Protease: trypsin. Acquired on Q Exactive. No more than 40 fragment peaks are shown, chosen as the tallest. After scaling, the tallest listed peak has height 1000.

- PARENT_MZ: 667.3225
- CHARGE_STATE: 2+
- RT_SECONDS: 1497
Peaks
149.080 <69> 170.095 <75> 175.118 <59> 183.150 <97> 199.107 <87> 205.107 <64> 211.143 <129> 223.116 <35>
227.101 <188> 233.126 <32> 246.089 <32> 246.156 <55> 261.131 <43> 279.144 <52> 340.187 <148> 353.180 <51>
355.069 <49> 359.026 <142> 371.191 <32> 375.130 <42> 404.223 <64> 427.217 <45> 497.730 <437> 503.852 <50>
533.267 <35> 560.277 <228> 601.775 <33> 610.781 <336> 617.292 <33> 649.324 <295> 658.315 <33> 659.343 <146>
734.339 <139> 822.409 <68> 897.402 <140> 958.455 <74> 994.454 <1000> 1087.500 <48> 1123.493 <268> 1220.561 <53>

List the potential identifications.
LPEPYSNESAAR (high, 99%)

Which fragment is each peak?
994.454 (y9), 497.730 (y9²⁺), 610.781 (y11²⁺), 1123.493 (y10), 227.101 (int. PE), 340.187 (b3), 897.402 (y8), 734.339 (y7), 211.143 (b2), 183.150 (a2), 199.107 (int. PE-CO), 404.223 (y4), 175.118 (y1), 246.156 (y2), 533.267 (y5), 658.315 (p-H2O²⁺), 601.775 (y11-H2O²⁺)

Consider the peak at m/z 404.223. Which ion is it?
The identity of the m/z 404.223 peak is y4: the last 4 residues (SAAR), charge 1+.

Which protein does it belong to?
Cytochrome c1 2, heme protein, mitochondrial (CYC1-2, Q9FKS5), residues 157 to 168.

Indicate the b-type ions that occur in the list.
b2 and b3.

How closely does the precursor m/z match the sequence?
The theoretical value, m/z 667.3228, yields a relative error of -0.4 ppm.